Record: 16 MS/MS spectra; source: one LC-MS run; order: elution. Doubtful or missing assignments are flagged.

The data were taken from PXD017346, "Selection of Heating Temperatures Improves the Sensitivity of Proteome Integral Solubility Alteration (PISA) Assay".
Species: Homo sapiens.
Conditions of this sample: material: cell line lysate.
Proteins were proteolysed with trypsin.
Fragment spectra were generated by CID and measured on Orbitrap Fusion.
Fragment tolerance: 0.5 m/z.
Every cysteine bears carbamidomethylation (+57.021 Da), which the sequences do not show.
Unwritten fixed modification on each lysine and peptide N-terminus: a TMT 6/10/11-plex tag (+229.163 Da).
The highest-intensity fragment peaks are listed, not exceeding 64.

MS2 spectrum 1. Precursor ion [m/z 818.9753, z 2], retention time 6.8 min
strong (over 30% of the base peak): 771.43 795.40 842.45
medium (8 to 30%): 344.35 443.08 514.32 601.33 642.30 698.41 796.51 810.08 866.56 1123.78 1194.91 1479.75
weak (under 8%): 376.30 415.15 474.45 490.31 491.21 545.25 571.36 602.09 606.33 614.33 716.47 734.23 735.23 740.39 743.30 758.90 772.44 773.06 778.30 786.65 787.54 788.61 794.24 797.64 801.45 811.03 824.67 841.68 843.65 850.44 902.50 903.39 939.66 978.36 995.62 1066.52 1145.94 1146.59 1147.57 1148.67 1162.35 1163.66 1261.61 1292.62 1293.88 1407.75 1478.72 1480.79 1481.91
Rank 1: NVAGAEAPPPQK - very high
Elemental formula: C67[13C]8H123N17[15N]2O21 | Precursor error: +0.6 ppm | Share of listed intensity explained: 75%
Peaks accounted for: [(344.35, "b1"), (376.30, "y1"), (415.15, "a2"), (443.08, "b2"), (514.32, "b3"), (571.36, "b4"), (601.33, "y3"), (614.33, "a5"), (642.30, "b5"), (698.41, "y4"), (771.43, "b6"), (772.44, "b6 isotope"), (795.40, "y5"), (796.51, "y5 isotope"), (810.08, "precursor-H2O++"), (842.45, "b7"), (866.56, "y6"), (939.66, "b8"), (995.62, "y7"), (1066.52, "y8"), (1123.78, "y9"), (1194.91, "y10"), (1261.61, "b11"), (1293.88, "y11")]

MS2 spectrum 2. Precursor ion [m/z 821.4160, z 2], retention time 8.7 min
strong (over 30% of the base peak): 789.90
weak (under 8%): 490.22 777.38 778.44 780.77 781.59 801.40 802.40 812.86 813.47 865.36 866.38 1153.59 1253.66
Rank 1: M(ox)IEMDGTENK - very low; or MIEM(ox)DGTENK - very low
Peaks accounted for for the first candidate: [(777.38, "y5"), (865.36, "b5"), (866.38, "b5 isotope")]

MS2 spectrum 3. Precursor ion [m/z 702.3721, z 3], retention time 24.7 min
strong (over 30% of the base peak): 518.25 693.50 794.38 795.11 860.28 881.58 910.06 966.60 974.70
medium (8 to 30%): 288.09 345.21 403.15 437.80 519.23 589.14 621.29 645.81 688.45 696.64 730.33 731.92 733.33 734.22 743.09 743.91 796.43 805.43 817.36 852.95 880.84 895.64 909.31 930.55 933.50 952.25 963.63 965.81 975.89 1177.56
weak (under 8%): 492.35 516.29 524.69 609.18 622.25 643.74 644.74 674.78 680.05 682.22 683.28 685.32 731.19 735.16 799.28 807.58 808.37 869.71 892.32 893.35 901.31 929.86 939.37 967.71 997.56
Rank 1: DFELASAQQRPDMVLR - very high
Elemental formula: C88[13C]4H150N25[15N]O28S | Precursor error: +0.3 ppm | Share of listed intensity explained: 37%
Peaks accounted for: [(288.09, "y2"), (345.21, "b1"), (403.15, "b5++"), (492.35, "b2"), (518.25, "y4"), (519.23, "y4 isotope"), (621.29, "b3"), (622.25, "b3 isotope"), (688.45, "b10++"), (696.64, "precursor-H2O+++"), (730.33, "y6"), (731.19, "y6 isotope"), (743.09, "y13++"), (794.38, "b12++"), (805.43, "b5"), (807.58, "y14++"), (860.28, "b13++"), (880.84, "y15++"), (892.32, "b6"), (909.31, "b14++"), (965.81, "b15++"), (997.56, "y8-NH3")]

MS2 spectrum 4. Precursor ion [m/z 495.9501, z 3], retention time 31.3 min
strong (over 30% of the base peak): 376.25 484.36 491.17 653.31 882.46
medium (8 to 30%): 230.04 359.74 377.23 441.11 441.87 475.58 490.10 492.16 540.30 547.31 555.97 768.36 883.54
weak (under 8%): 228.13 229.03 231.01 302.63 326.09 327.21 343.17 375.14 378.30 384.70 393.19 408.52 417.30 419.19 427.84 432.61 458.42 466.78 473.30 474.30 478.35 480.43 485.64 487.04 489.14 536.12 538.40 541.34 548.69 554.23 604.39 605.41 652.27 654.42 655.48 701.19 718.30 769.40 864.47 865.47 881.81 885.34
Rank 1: YFLDNLDK - very high
Elemental formula: C64[13C]8H110N12[15N]2O19 | Precursor error: +0.3 ppm | Share of listed intensity explained: 75%
Peaks accounted for: [(302.63, "y3++"), (359.74, "y4++"), (376.25, "y1"), (377.23, "y1 isotope"), (384.70, "b4++"), (393.19, "b1"), (417.30, "y5++"), (441.87, "b5++"), (473.30, "y2-H2O"), (474.30, "y2-H2O isotope"), (490.10, "precursor-H2O+++"), (491.17, "y2"), (492.16, "y2 isotope"), (538.40, "y7-H2O++"), (540.30, "b2"), (541.34, "b2 isotope"), (547.31, "y7++"), (555.97, "b7++"), (604.39, "y3"), (605.41, "y3 isotope"), (653.31, "b3"), (654.42, "b3 isotope"), (768.36, "b4"), (769.40, "b4 isotope"), (864.47, "b5-H2O"), (865.47, "b5-H2O isotope"), (882.46, "b5"), (883.54, "b5 isotope")]

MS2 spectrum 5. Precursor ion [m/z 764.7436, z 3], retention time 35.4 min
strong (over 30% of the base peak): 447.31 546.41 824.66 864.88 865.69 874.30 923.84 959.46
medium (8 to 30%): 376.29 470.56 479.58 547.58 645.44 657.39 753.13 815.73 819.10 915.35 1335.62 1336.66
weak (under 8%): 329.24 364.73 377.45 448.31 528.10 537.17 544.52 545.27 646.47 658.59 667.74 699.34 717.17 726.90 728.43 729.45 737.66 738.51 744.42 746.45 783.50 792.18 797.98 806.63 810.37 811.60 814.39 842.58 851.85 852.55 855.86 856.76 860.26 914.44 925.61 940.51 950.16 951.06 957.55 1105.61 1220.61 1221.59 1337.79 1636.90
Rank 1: LDQLDGSFDDPNTVVAK - very high
Elemental formula: C95[13C]8H164N22[15N]2O34 | Precursor error: +1.7 ppm | Share of listed intensity explained: 62%
Peaks accounted for: [(376.29, "y1"), (377.45, "y1 isotope"), (447.31, "y2"), (448.31, "y2 isotope"), (479.58, "y7++"), (546.41, "y3"), (547.58, "y3 isotope"), (645.44, "y4"), (646.47, "y4 isotope"), (699.34, "b4"), (728.43, "y5-H2O"), (746.45, "y5"), (814.39, "b5"), (824.66, "b13++"), (842.58, "y6-H2O"), (864.88, "b14-H2O++"), (874.30, "b14++"), (914.44, "b15-H2O++"), (923.84, "b15++"), (950.16, "b16-H2O++"), (957.55, "y7"), (959.46, "b16++"), (1105.61, "b8"), (1220.61, "b9"), (1221.59, "b9 isotope"), (1335.62, "b10"), (1336.66, "b10 isotope")]

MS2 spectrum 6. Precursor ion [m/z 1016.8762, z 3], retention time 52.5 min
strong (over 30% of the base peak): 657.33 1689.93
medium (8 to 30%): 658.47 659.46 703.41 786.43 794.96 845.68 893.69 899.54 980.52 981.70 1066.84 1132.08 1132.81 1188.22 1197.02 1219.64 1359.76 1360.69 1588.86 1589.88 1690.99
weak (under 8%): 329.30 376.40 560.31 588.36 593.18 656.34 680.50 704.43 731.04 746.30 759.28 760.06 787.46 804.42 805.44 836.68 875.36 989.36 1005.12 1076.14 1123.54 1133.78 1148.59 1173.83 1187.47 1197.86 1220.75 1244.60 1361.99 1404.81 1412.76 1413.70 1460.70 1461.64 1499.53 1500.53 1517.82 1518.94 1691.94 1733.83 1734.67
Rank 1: GAMVASFSPAAGQLATPESFIEPPSK - very high
Elemental formula: C132[13C]8H220N30[15N]2O41S | Precursor error: +0.8 ppm | Share of listed intensity explained: 69%
Peaks accounted for: [(329.30, "y4++"), (376.40, "y1"), (588.36, "b4"), (657.33, "y4"), (658.47, "y4 isotope"), (680.50, "y10++"), (731.04, "y11++"), (746.30, "b6"), (786.43, "y5"), (787.46, "y5 isotope"), (794.96, "b15++"), (845.68, "b16++"), (893.69, "b7 or b17++"), (899.54, "y6"), (980.52, "b8"), (981.70, "b8 isotope"), (1066.84, "b20-H2O++"), (1132.08, "b21++"), (1148.59, "b10"), (1197.02, "b22++"), (1219.64, "b11"), (1220.75, "b11 isotope"), (1244.60, "y9-H2O"), (1359.76, "y10"), (1404.81, "b13"), (1460.70, "y11"), (1461.64, "y11 isotope"), (1517.82, "b14"), (1518.94, "b14 isotope"), (1588.86, "b15"), (1589.88, "b15 isotope"), (1689.93, "b16"), (1690.99, "b16 isotope")]

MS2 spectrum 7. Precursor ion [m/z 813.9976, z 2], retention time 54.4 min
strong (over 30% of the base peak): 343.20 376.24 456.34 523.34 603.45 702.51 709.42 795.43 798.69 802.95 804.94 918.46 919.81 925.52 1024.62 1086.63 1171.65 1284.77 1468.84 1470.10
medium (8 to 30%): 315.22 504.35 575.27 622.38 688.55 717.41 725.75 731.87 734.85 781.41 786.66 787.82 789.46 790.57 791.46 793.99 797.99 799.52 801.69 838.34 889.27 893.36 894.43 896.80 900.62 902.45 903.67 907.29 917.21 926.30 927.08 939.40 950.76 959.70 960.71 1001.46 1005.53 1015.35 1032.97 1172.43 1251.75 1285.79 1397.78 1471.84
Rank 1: ILFVSESVFK - very high
Elemental formula: C73[13C]8H129N13[15N]2O19 | Precursor error: +0.5 ppm | Share of listed intensity explained: 60%
Peaks accounted for: [(315.22, "a1"), (343.20, "b1"), (376.24, "y1"), (456.34, "b2"), (523.34, "y2"), (575.27, "a3"), (603.45, "b3"), (622.38, "y3"), (702.51, "b4"), (709.42, "y4"), (789.46, "b5"), (790.57, "b5 isotope"), (804.94, "precursor-H2O++"), (838.34, "y5"), (900.62, "b6-H2O"), (918.46, "b6"), (925.52, "y6"), (1005.53, "b7"), (1024.62, "y7"), (1086.63, "b8-H2O"), (1171.65, "y8"), (1251.75, "b9"), (1284.77, "y9"), (1285.79, "y9 isotope")]

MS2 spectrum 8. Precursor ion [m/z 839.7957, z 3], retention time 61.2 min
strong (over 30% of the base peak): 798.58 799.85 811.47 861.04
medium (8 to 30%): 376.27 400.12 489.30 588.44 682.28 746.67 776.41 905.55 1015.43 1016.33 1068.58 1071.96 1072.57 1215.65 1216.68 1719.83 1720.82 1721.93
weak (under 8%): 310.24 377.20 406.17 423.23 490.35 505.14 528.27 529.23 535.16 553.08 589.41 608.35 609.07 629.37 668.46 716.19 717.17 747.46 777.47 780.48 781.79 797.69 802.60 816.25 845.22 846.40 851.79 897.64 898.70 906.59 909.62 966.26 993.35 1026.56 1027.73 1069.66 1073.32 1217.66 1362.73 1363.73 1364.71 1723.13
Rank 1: ANITFEYM(ox)FEEVPIVIK - very high
Elemental formula: C113[13C]8H187N21[15N]2O32S | Precursor error: +0.4 ppm | Share of listed intensity explained: 48%
Peaks accounted for: [(376.27, "y1"), (377.20, "y1 isotope"), (400.12, "y5++"), (489.30, "y2"), (490.35, "y2 isotope"), (528.27, "b3"), (588.44, "y3"), (589.41, "y3 isotope"), (608.35, "b8++"), (629.37, "b4"), (682.28, "b9++"), (746.67, "b10++"), (776.41, "b5"), (777.47, "b5 isotope"), (780.48, "y5-H2O"), (798.58, "y5"), (897.64, "y6"), (905.55, "b6"), (906.59, "b6 isotope"), (1015.43, "b15++"), (1026.56, "y7"), (1068.58, "b7"), (1069.66, "b7 isotope"), (1071.96, "b16++"), (1215.65, "b8"), (1362.73, "b9"), (1363.73, "b9 isotope"), (1719.83, "b12")]

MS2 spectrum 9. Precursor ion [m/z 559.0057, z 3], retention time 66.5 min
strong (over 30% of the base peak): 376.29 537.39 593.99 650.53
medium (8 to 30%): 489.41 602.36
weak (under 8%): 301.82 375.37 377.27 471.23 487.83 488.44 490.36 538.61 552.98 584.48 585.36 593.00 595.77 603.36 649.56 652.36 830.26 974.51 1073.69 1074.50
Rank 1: CGWLDLVLLK - high
Elemental formula: C73[13C]8H133N15[15N]2O18S | Precursor error: +0.5 ppm | Share of listed intensity explained: 94%
Peaks accounted for: [(376.29, "y1"), (377.27, "y1 isotope"), (487.83, "b6++"), (489.41, "y2"), (490.36, "y2 isotope"), (537.39, "b7++"), (552.98, "precursor-H2O+++"), (593.99, "b8++"), (602.36, "y3"), (603.36, "y3 isotope"), (650.53, "b9++"), (974.51, "b6"), (1073.69, "b7"), (1074.50, "b7 isotope")]

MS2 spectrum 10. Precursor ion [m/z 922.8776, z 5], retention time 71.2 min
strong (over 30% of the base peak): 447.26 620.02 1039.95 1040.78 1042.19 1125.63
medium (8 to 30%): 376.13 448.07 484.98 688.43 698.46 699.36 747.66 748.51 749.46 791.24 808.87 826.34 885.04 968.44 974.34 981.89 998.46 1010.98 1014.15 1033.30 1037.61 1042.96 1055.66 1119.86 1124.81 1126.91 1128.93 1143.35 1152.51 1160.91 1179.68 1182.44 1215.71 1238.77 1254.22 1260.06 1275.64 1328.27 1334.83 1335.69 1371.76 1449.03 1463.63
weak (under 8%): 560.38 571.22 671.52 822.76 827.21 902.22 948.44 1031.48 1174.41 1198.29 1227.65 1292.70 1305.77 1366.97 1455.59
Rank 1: QNLLQAAGNVGQASGELLQQIGESDTDPHFQDALM(ox)QLAK - high
Elemental formula: C192[13C]8H323N53[15N]2O67S | Precursor error: +0.6 ppm | Share of listed intensity explained: 37%
Peaks accounted for: [(376.13, "y1"), (447.26, "y2"), (448.07, "y2 isotope"), (560.38, "y3"), (620.02, "b10++"), (671.52, "y4-NH3"), (688.43, "y4"), (698.46, "b4"), (822.76, "y12++"), (826.34, "b5"), (827.21, "b5 isotope"), (948.44, "y6"), (968.44, "b7"), (1031.48, "y16++"), (1039.95, "y26+++"), (1125.63, "b20++"), (1182.44, "b21++"), (1238.77, "b10 or y33+++"), (1275.64, "b23++")]

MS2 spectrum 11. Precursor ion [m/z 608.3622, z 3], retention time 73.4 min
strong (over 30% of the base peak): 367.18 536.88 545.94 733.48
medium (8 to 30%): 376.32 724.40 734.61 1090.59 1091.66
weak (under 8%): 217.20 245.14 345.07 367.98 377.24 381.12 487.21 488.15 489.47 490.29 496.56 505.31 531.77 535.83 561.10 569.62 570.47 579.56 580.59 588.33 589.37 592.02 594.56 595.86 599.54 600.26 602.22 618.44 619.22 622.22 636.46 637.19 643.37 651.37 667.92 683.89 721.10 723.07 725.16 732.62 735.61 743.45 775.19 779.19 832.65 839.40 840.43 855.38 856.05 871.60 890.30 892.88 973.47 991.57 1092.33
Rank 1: DVFLGETVPFIK - very high
Elemental formula: C82[13C]8H141N15[15N]2O22 | Precursor error: +0.1 ppm | Share of listed intensity explained: 78%
Peaks accounted for: [(245.14, "y2++"), (345.07, "b1"), (367.18, "y4++"), (376.32, "y1"), (377.24, "y1 isotope"), (489.47, "y2"), (490.29, "y2 isotope"), (536.88, "b8-H2O++"), (545.94, "b8++"), (594.56, "b9++"), (636.46, "y3"), (667.92, "b10++"), (724.40, "b11++"), (733.48, "y4"), (734.61, "y4 isotope"), (973.47, "b7-H2O"), (991.57, "b7"), (1090.59, "b8"), (1091.66, "b8 isotope")]

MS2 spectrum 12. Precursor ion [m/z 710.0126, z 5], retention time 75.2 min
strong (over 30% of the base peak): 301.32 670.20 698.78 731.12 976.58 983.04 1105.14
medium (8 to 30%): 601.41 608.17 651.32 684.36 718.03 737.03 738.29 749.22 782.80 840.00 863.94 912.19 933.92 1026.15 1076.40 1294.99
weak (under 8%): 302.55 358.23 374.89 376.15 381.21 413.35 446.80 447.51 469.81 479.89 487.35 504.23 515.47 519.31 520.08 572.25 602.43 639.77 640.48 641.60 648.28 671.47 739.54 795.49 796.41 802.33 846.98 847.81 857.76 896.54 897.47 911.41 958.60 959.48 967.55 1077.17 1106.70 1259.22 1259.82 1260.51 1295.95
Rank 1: SGGPVVVLVQLEREEEVTGPVIAPLFPQK - very high
Elemental formula: C157[13C]8H271N37[15N]2O46 | Precursor error: -0.2 ppm | Share of listed intensity explained: 44%
Peaks accounted for: [(301.32, "y3++"), (358.23, "y1-H2O"), (374.89, "y4++"), (376.15, "y1"), (479.89, "y6++"), (487.35, "y2-NH3"), (504.23, "y2"), (515.47, "y7++"), (601.41, "y3"), (602.43, "y3 isotope"), (670.20, "y10++"), (698.78, "y11++"), (749.22, "y12++"), (782.80, "b13++"), (846.98, "b14++"), (958.60, "y6"), (959.48, "y6 isotope"), (983.04, "y16-H2O++"), (1076.40, "b18++"), (1259.22, "b22++"), (1294.99, "b23++")]

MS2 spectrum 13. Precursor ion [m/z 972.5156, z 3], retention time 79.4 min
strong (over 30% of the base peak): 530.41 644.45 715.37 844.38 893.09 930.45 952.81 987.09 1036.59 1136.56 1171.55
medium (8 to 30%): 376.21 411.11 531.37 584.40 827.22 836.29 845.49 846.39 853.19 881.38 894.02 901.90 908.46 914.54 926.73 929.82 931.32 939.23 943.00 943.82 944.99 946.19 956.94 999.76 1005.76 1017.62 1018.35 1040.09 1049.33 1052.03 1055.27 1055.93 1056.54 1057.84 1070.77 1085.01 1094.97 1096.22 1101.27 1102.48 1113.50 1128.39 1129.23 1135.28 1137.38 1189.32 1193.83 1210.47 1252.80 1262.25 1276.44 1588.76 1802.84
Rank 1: SIEWDLEDLEETIGIVEANPGK - high
Elemental formula: C124[13C]8H209N27[15N]2O44 | Precursor error: +1.1 ppm | Share of listed intensity explained: 49%
Peaks accounted for: [(376.21, "y1"), (530.41, "y3"), (531.37, "y3 isotope"), (644.45, "y4"), (715.37, "y5"), (844.38, "y6"), (893.09, "b13-H2O++"), (901.90, "b13++"), (930.45, "b14++"), (987.09, "b15++"), (1036.59, "b16++"), (1056.54, "y8"), (1101.27, "b17++"), (1113.50, "y9"), (1136.56, "b18++"), (1193.83, "b19++"), (1588.76, "b11"), (1802.84, "b13")]

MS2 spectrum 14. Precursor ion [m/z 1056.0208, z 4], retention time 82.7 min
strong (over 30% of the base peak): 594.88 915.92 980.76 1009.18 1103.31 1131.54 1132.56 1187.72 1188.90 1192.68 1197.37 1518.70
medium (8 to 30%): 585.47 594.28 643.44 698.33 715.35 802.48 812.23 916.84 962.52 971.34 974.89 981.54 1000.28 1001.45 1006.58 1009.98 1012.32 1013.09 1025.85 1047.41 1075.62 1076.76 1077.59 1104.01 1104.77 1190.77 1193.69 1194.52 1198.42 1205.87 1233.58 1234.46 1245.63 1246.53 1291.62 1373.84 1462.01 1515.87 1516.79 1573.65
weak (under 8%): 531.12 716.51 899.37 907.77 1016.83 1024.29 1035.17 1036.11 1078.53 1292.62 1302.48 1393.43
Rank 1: TLSAISSSTDPTSYDGFGPFMPGFDIIPYNDLPALER - high
Elemental formula: C189[13C]4H287N42[15N]O61S | Precursor error: +0.9 ppm | Share of listed intensity explained: 33%
Peaks accounted for: [(585.47, "y5"), (698.33, "y6"), (715.35, "b5"), (716.51, "b5 isotope"), (802.48, "b6"), (915.92, "y16++"), (1000.28, "b18-H2O++"), (1009.18, "b18++"), (1077.59, "b9"), (1078.53, "b9 isotope"), (1103.31, "y19++"), (1131.54, "y20++ or b20++"), (1187.72, "y10"), (1192.68, "b10"), (1193.69, "b10 isotope"), (1233.58, "y22++"), (1291.62, "y23++")]

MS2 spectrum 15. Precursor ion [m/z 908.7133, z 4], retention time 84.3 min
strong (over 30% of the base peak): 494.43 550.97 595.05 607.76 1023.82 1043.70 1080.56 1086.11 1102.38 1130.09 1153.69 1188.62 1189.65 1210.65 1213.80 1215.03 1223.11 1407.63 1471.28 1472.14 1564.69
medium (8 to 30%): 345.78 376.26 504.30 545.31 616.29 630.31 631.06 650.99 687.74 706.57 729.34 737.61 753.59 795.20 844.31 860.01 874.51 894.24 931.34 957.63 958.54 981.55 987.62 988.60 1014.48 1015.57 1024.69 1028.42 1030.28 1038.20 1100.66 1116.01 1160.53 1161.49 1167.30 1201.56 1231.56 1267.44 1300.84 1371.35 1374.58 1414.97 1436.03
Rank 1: EDLSSIILLSEEDLQMLVDAPCSDLAQELR - very high
Elemental formula: C152[13C]4H260N37[15N]O56S2 | Precursor error: +0.8 ppm | Share of listed intensity explained: 46%
Peaks accounted for: [(545.31, "y4"), (595.05, "y10++"), (616.29, "y5"), (630.31, "y11++"), (729.34, "y6"), (737.61, "y13++"), (844.31, "y7"), (874.51, "b6"), (894.24, "b14++"), (931.34, "y8"), (987.62, "b7"), (988.60, "b7 isotope"), (1023.82, "b16++"), (1080.56, "b17++"), (1100.66, "b8"), (1102.38, "y19++"), (1130.09, "b18++"), (1188.62, "y10"), (1189.65, "y10 isotope"), (1213.80, "b9"), (1223.11, "b20++"), (1300.84, "b10"), (1374.58, "y12")]

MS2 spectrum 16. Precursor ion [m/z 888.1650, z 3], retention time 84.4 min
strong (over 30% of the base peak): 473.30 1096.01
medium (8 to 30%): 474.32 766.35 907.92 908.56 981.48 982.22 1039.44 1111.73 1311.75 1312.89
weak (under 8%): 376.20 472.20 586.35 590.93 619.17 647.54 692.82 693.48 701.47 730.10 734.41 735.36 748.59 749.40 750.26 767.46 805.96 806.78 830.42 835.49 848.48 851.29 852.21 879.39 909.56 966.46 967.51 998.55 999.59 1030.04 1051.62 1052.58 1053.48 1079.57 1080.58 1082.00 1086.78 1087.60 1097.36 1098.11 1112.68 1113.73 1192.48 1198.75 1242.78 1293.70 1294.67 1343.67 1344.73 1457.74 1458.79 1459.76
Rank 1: LDYITYLSIFDQLFDIPK - very high
Elemental formula: C123[13C]8H198N22[15N]2O34 | Precursor error: +0.8 ppm | Share of listed intensity explained: 70%
Peaks accounted for: [(376.20, "y1"), (473.30, "y2"), (474.32, "y2 isotope"), (586.35, "y3"), (647.54, "b9-H2O++"), (701.47, "y4"), (734.41, "b4"), (735.36, "b4 isotope"), (835.49, "b5"), (848.48, "y5"), (907.92, "b13++"), (981.48, "b14++"), (998.55, "b6"), (999.59, "b6 isotope"), (1039.44, "b15++"), (1096.01, "b16++"), (1111.73, "b7"), (1112.68, "b7 isotope"), (1198.75, "b8"), (1293.70, "b9-H2O"), (1294.67, "b9-H2O isotope"), (1311.75, "b9"), (1312.89, "b9 isotope"), (1458.79, "b10"), (1459.76, "b10 isotope")]